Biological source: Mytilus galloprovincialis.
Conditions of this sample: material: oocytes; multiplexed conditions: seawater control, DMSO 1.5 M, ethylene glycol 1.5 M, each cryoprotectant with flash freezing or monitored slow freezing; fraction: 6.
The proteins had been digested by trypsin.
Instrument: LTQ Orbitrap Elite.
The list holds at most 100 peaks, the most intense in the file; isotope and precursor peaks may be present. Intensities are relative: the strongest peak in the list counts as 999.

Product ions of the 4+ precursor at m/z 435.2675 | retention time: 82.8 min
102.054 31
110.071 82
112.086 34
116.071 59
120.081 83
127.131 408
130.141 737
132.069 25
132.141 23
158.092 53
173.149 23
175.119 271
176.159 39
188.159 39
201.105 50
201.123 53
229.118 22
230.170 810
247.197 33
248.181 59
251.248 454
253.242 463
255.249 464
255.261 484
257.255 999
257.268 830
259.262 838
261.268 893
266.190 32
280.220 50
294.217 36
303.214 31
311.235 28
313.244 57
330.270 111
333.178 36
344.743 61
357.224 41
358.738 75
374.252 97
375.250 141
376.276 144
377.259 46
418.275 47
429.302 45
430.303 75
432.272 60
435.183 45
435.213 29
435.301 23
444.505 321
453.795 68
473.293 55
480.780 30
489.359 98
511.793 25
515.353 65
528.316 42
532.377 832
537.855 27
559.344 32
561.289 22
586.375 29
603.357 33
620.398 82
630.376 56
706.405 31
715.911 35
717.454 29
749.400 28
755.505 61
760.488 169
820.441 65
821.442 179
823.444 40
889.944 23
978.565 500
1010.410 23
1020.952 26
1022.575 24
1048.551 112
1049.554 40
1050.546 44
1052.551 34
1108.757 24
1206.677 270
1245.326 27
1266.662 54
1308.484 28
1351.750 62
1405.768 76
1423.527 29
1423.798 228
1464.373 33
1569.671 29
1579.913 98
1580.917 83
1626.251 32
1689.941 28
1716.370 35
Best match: (tmt)-K(tmt)EFDLDK(tmt)R [secure, 98%]
Molecular formula: C70[13C]12H135N16[15N]3O21 | Calculated monoisotopic mass: 1737.0394 Da | Mass error: +0.9 ppm | Explained intensity: 32% | Bonds covered: 6 of 7 | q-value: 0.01 | Protein: Vitellogenin domain-containing protein (MGAL_10B068583, A0A8B6DJL7) | Taxon: Mytilus galloprovincialis | Observed mass: 1737.041 Da | Residues whose order the peaks leave open: L5-D6
Annotated peaks: imm(E) at 102.054, imm(R-NH3) at 112.086, imm(F) at 120.081, reporter at 127.131, reporter at 130.141, y1-NH3 at 158.092, y1 at 175.119, intact tag at 230.170, b1++ at 294.217, b2++ at 358.738, b3++ at 432.272, b4-H2O++ at 480.780, y6++ at 511.793, y2-NH3 at 515.353, y2 at 532.377, y3-NH3 at 630.376, y4 at 760.488, b4 at 978.565, y6 at 1022.575, b6 at 1206.677